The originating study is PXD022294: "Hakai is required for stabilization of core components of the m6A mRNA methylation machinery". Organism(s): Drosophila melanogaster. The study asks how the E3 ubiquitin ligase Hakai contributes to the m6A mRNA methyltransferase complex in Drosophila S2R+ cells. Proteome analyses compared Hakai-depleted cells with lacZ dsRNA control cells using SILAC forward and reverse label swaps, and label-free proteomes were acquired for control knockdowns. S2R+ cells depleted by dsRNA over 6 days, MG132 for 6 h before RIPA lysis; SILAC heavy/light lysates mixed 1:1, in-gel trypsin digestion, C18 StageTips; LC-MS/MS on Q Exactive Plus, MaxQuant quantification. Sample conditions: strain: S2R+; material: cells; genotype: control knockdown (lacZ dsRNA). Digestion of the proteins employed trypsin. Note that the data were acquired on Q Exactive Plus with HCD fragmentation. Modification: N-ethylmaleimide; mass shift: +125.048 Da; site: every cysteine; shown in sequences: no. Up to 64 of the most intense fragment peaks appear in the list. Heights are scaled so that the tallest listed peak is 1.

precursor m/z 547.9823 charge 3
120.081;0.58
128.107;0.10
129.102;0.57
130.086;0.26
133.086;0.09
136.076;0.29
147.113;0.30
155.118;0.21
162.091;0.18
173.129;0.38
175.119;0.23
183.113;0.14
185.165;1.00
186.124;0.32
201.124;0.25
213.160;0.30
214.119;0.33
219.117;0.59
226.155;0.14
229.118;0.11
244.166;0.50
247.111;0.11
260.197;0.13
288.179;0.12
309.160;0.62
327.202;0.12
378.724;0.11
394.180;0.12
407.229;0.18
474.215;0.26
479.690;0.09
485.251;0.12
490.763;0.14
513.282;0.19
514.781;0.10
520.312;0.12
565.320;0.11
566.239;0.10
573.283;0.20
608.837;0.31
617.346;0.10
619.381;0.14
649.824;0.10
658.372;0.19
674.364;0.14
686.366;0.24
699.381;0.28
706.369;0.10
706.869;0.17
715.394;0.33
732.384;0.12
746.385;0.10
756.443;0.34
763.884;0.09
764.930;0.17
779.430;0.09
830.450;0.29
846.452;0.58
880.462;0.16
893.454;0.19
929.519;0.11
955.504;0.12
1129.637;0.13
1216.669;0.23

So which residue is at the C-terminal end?
It is lysine (K).

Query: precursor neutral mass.
Computed: 1640.925 Da. Method: (m/z − 1.00728) × 3.

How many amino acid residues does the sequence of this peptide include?
15 amino acid residues.

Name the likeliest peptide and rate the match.
#1 IVNVSSLVHTQGFIK [99%]

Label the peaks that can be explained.
147.113: y1
260.197: y2
830.450: y7
929.519: y8
1129.637: y10
565.320: y10(2+)
1216.669: y11
608.837: y11(2+)
658.372: y12(2+)
715.394: y13(2+)
764.930: y14(2+)
213.160: b2
327.202: b3
129.102: y1-18
130.086: y1-17
185.165: a2
120.081: imm F

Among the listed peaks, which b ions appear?
b2 and b3.

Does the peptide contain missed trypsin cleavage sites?
Missed cleavages: none.